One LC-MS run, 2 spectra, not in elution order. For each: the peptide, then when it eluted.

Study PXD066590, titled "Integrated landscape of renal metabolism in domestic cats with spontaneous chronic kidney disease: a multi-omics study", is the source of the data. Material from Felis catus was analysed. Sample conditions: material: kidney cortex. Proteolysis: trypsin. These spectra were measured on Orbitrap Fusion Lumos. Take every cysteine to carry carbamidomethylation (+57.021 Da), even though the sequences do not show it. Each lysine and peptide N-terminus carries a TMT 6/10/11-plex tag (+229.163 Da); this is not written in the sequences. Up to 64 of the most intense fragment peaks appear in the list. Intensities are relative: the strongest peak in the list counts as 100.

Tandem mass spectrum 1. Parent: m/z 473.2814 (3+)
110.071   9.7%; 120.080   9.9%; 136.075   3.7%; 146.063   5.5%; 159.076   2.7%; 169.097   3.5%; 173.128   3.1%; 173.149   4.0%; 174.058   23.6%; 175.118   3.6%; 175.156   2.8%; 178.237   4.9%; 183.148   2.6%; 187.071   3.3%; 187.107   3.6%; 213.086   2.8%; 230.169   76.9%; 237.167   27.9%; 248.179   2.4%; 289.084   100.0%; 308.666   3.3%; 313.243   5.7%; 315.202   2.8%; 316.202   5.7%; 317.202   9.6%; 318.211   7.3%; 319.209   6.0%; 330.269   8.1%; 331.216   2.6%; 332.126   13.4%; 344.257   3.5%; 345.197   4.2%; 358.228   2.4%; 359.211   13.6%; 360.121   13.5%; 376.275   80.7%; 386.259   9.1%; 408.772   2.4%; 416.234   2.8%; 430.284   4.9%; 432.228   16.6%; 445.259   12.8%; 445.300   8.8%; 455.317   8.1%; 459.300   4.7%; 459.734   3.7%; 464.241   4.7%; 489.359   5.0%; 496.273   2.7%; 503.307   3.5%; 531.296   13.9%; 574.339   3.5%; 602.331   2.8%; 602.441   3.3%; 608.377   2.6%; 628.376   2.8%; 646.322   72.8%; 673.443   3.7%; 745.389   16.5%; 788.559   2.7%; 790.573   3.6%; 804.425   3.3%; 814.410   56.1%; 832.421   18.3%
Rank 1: SDVDVSLPK
Probability correct: 0.99
Also possible: none in contention
Matched peaks: int VS-H2O at 169.097, int VS at 187.107, cleaved tag at 230.169, y2++ at 237.167, b1 at 317.202, y1 at 376.275, b2 at 432.228, y2-H2O at 455.317, b3 at 531.296, b4 at 646.322, y4 at 673.443, b5 at 745.389, a6 at 804.425, b6-H2O at 814.410, b6 at 832.421
RT (min): 77.4

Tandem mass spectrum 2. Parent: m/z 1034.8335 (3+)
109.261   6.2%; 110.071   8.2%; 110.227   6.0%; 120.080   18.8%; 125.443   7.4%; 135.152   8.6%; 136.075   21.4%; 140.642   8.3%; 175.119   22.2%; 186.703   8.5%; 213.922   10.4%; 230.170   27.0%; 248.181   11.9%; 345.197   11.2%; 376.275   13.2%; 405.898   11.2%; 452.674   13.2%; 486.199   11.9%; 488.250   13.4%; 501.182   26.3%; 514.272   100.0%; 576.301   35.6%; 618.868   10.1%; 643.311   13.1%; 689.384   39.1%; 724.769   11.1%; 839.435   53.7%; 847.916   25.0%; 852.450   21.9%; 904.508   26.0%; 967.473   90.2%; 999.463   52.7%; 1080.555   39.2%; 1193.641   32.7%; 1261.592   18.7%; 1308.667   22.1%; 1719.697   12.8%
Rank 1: SQMIYDIIDNSQGFYVCPVEPQNR
Probability correct: 0.99
Also possible: none in contention
Matched peaks: imm. F at 120.080, imm. Y at 136.075, y1 at 175.119, cleaved tag at 230.170, int CPVE at 486.199, y4 at 514.272, b3 at 576.301, y5 at 643.311, b4 at 689.384, y7 at 839.435, b5 at 852.450, b6 at 967.473, y8 at 999.463, b7 at 1080.555, b8 at 1193.641, y10 at 1261.592, b9 at 1308.667
RT (min): 153.2